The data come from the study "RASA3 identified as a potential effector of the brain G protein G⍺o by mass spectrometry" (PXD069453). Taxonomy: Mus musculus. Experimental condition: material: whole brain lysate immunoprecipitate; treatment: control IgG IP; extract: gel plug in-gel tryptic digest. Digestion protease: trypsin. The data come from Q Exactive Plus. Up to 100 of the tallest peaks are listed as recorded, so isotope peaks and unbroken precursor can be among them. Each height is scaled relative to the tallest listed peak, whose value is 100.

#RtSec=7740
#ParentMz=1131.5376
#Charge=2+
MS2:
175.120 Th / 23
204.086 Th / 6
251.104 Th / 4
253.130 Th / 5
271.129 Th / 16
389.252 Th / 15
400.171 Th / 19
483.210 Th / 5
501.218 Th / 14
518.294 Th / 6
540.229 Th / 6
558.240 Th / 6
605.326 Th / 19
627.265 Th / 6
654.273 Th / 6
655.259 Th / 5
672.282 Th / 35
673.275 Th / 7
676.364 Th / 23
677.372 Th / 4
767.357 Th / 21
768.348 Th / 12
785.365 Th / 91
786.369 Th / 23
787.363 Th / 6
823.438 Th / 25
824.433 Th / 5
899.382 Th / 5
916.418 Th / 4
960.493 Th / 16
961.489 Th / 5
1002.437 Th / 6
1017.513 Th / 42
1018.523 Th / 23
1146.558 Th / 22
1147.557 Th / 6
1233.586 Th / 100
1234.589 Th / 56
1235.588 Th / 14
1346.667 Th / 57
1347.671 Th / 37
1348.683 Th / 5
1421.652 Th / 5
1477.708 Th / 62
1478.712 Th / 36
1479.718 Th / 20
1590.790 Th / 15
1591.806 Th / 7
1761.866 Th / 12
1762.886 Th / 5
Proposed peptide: [Acetyl]-LDETGNLMISEGHFASETIR (80%)
Assignments: 175.12: y1, 271.13: b2, 389.25: y3, 400.17: b3, 483.21: b4-H2O, 501.22: b4, 518.29: y4, 540.23: b5-H2O, 558.24: b5, 605.33: y5, 654.27: b6-H2O, 655.26: b6-NH3, 672.28: b6, 676.36: y6, 677.37: y6 isotope, 767.36: b7-H2O, 768.35: b7-NH3, 785.37: b7, 786.37: b7 isotope, 823.44: y7, 899.38: b8-NH3, 916.42: b8, 960.49: y8, 961.49: y8 isotope, 1017.51: y9, 1018.52: y9 isotope, 1146.56: y10, 1147.56: y10 isotope, 1233.59: y11, 1234.59: y11 isotope, 1235.59: y11 2nd isotope, 1346.67: y12, 1347.67: y12 isotope, 1348.68: y12 2nd isotope, 1421.65: b13-H2O, 1477.71: y13, 1478.71: y13 isotope, 1479.72: y13 2nd isotope, 1590.79: y14, 1591.81: y14 isotope, 1761.87: y16